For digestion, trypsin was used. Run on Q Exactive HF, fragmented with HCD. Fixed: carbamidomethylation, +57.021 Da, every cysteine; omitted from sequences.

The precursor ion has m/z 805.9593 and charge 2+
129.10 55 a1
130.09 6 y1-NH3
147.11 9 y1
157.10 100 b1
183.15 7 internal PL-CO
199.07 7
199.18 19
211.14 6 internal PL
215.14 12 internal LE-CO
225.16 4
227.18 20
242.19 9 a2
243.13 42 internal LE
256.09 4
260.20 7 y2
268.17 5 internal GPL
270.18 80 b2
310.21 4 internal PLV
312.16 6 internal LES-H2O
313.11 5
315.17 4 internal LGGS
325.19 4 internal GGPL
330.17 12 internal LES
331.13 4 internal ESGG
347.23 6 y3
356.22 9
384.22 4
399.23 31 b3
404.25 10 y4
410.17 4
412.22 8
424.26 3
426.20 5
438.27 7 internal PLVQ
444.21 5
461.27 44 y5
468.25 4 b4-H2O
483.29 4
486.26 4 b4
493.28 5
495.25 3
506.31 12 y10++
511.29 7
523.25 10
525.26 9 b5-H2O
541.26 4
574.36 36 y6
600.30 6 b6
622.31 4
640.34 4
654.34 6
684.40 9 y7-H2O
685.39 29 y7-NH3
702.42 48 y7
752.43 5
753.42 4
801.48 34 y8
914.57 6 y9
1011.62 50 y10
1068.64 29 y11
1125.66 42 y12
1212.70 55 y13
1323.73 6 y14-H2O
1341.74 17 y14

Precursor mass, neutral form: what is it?
1609.904 Da, which is the difference m/z − 1.00728 multiplied by 2.

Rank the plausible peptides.
[Carbamyl]-LLESGGPLVQLGGSLK
Match probability: 90%

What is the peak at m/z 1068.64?
m/z 1068.64 is identified as y11, representing the last 11 residues (GPLVQLGGSLK), charge 1+.